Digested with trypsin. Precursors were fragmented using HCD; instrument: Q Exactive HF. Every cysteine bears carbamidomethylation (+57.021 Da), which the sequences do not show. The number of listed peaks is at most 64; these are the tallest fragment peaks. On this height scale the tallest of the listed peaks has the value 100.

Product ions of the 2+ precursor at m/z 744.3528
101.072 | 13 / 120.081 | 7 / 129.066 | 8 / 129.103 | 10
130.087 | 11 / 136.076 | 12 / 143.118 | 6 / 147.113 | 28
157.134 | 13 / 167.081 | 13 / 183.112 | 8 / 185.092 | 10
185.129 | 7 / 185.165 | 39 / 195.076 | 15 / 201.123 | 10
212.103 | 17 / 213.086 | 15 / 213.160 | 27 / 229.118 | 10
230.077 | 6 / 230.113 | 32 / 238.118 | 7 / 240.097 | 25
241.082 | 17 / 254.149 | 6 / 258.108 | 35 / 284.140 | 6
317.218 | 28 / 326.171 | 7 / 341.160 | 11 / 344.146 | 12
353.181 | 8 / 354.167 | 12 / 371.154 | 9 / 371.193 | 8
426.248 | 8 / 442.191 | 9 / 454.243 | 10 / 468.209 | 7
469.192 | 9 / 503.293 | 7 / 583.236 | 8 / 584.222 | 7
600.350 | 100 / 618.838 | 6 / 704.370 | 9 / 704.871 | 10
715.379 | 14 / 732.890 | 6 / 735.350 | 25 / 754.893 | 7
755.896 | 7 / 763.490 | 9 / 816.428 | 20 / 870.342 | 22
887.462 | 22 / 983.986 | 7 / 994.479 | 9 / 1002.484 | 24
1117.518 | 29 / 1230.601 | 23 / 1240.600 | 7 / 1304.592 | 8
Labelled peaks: 101.072 = a1, 129.103 = y1-18, 130.087 = y1-17, 147.113 = y1, 185.092 = int. DP-28, 201.123 = int. LD-28, 213.086 = int. DP, 229.118 = int. LD, 230.113 = a2, 240.097 = b2-18, 241.082 = b2-17, 258.108 = b2, 284.140 = int. PW, 317.218 = y3, 341.160 = int. PWG, 344.146 = int. LDD, 353.181 = b3-18, 354.167 = b3-17, 371.193 = b3, 454.243 = int. PWGI, 468.209 = b4-18, 469.192 = b4-17, 503.293 = y4, 583.236 = b5-18, 584.222 = b5-17, 600.350 = y5, 715.379 = y6, 735.350 = p-18^2, 816.428 = y7, 870.342 = b8-18, 887.462 = y8, 1002.484 = y9, 1117.518 = y10, 1230.601 = y11
Matches:
  QELDDATDPWGIK - firm, 99%
PTMs: none | Error: -2.0 ppm | Matched intensity: 67% | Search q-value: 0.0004